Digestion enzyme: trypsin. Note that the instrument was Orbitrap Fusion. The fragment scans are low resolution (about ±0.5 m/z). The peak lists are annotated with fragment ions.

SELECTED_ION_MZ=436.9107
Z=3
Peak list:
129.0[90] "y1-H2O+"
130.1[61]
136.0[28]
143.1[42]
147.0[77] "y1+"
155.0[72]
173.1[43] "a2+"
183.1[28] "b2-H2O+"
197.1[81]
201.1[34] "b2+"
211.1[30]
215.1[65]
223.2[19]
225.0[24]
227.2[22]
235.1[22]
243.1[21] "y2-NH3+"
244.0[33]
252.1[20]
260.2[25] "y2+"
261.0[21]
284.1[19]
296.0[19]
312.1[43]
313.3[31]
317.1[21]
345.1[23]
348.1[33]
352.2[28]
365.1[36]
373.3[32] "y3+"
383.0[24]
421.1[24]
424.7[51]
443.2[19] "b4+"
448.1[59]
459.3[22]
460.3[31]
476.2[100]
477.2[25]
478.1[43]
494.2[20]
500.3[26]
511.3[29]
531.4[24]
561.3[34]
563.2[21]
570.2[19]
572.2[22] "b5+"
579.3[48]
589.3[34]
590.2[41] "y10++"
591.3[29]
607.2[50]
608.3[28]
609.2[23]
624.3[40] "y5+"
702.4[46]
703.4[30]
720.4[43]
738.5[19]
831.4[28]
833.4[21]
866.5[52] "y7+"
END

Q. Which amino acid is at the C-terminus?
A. Lysine, symbol K.

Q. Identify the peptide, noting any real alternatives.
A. {"EAEIELNHLIK": 0.99}

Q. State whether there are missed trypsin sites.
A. There are none.